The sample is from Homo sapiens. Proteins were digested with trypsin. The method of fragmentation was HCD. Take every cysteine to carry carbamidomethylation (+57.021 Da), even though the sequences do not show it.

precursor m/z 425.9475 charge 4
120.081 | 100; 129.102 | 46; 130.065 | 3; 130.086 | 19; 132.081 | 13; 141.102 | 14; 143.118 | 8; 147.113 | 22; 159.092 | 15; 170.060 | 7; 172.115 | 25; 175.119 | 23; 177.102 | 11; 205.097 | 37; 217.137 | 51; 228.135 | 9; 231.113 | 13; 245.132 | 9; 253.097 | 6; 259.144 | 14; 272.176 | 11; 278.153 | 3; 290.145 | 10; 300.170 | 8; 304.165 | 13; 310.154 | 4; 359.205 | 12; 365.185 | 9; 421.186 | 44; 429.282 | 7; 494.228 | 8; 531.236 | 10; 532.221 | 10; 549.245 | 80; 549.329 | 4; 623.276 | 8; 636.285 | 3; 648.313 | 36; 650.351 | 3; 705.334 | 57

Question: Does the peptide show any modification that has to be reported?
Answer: Yes - oxidation on M4.

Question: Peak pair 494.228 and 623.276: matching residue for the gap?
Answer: A difference of 129.048 is observed; it matches glutamate (E), residue mass 129.043.

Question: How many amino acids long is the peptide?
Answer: 13 residues.

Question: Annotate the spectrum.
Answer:
147.113  y(1) +K
278.153  y(2) +M
365.185  y(3) +S
494.228  y(4) +E
623.276  y(5) +E
245.132  b(2) +ML
129.102  y(1)-H2O
130.086  y(1)-NH3
217.137  a(2)
159.092  Imm-W

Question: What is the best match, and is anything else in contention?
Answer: MLWM[Oxidation]DKEKEESMK (prob. 95%)

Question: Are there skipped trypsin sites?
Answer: 2: after K6 and K8.

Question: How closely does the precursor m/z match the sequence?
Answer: Calculated m/z: 425.9478; error: -0.6 ppm.

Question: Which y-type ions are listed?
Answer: y1, y2, y3, y4 and y5.

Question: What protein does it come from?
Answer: Putative dehydrogenase/reductase SDR family member 4-like 1 (DHRS4L1, P0CG22), residues 225 to 237 (shared; other genes: 1).